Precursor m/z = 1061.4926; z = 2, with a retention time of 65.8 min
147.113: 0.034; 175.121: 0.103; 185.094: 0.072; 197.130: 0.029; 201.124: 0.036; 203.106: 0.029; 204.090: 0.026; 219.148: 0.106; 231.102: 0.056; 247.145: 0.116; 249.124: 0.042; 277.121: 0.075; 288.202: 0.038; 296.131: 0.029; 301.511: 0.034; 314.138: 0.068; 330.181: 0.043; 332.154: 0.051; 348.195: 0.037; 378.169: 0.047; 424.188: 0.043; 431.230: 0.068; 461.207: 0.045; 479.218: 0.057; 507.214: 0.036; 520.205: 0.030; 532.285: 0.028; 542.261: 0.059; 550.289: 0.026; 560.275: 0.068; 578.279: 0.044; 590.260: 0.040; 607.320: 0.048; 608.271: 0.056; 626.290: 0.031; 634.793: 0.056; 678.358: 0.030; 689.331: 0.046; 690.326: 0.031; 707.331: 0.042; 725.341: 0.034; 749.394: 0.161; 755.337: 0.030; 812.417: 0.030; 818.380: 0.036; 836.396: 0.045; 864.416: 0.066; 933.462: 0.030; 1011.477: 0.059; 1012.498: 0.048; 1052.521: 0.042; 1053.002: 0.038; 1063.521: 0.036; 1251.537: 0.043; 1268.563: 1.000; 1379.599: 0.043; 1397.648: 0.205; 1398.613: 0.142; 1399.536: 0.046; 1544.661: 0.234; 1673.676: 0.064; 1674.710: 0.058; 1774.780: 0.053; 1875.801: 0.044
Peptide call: FVTTEFEPC(cam)FDAAD(cam)FIR (confidence 70%)
Fragment assignments:
147.113: 0.034 = unknown; 175.121: 0.103 = y1; 185.094: 0.072 = unknown; 197.130: 0.029 = unknown; 201.124: 0.036 = int(VT); 203.106: 0.029 = unknown; 204.090: 0.026 = unknown; 219.148: 0.106 = a2; 231.102: 0.056 = unknown; 247.145: 0.116 = b2; 249.124: 0.042 = unknown; 277.121: 0.075 = unknown; 288.202: 0.038 = y2; 296.131: 0.029 = unknown; 301.511: 0.034 = unknown; 314.138: 0.068 = unknown; 330.181: 0.043 = b3-H2O; 332.154: 0.051 = unknown; 348.195: 0.037 = b3; 378.169: 0.047 = unknown; 424.188: 0.043 = unknown; 431.230: 0.068 = b4-H2O; 461.207: 0.045 = unknown; 479.218: 0.057 = unknown; 507.214: 0.036 = unknown; 520.205: 0.030 = unknown; 532.285: 0.028 = unknown; 542.261: 0.059 = unknown; 550.289: 0.026 = a5; 560.275: 0.068 = b5-H2O; 578.279: 0.044 = b5; 590.260: 0.040 = unknown; 607.320: 0.048 = y4; 608.271: 0.056 = unknown; 626.290: 0.031 = unknown; 634.793: 0.056 = y10++; 678.358: 0.030 = y5; 689.331: 0.046 = unknown; 690.326: 0.031 = unknown; 707.331: 0.042 = b6-H2O; 725.341: 0.034 = b6; 749.394: 0.161 = y6; 755.337: 0.030 = unknown; 812.417: 0.030 = unknown; 818.380: 0.036 = unknown; 836.396: 0.045 = b7-H2O; 864.416: 0.066 = y7; 933.462: 0.030 = unknown; 1011.477: 0.059 = y8; 1012.498: 0.048 = unknown; 1052.521: 0.042 = unknown; 1053.002: 0.038 = unknown; 1063.521: 0.036 = unknown; 1251.537: 0.043 = y10-NH3; 1268.563: 1.000 = y10; 1379.599: 0.043 = y11-H2O; 1397.648: 0.205 = unknown; 1398.613: 0.142 = unknown; 1399.536: 0.046 = unknown; 1544.661: 0.234 = y12; 1673.676: 0.064 = unknown; 1674.710: 0.058 = unknown; 1774.780: 0.053 = y14; 1875.801: 0.044 = y15

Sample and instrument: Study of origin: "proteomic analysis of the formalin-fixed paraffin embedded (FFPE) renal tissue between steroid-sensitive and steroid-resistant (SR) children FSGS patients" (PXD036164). The sample material stems from Homo sapiens. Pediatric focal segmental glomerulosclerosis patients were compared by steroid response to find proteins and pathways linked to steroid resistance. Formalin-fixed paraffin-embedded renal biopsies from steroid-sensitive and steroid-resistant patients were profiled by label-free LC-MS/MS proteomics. Sample conditions: material: kidney biopsy, formalin-fixed paraffin-embedded; clinical group: focal segmental glomerulosclerosis (children). The peptides come from proteins digested with trypsin. The instrument in this experiment was Q Exactive HF; ions were fragmented by HCD.